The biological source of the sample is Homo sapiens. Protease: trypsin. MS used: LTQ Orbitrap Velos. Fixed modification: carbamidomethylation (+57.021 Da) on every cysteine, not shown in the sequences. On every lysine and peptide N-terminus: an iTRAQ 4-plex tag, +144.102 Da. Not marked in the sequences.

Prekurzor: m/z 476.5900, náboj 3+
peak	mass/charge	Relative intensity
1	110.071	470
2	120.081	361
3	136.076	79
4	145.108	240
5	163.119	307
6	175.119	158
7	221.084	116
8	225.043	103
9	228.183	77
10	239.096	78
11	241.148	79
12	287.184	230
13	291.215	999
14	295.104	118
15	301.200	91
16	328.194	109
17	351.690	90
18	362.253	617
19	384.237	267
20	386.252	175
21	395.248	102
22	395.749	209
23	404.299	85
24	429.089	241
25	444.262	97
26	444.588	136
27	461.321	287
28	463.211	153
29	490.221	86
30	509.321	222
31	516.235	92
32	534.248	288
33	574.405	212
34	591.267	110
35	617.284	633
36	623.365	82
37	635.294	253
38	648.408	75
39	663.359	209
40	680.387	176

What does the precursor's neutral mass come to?
Neutral mass: 1426.748 Da; formula: (m/z − 1.00728) × 3.

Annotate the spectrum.
immonium F at 120.081; whole tag at 145.108; y1 at 291.215; y2 at 362.253; b3 at 463.211; y3 at 509.321; b4-H2O at 516.235; b4 at 534.248; b5-H2O at 617.284; y4 at 623.365; b5 at 635.294; y5-NH3 at 663.359; y5 at 680.387

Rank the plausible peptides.
GCTATLGNFAK [confident, 99%]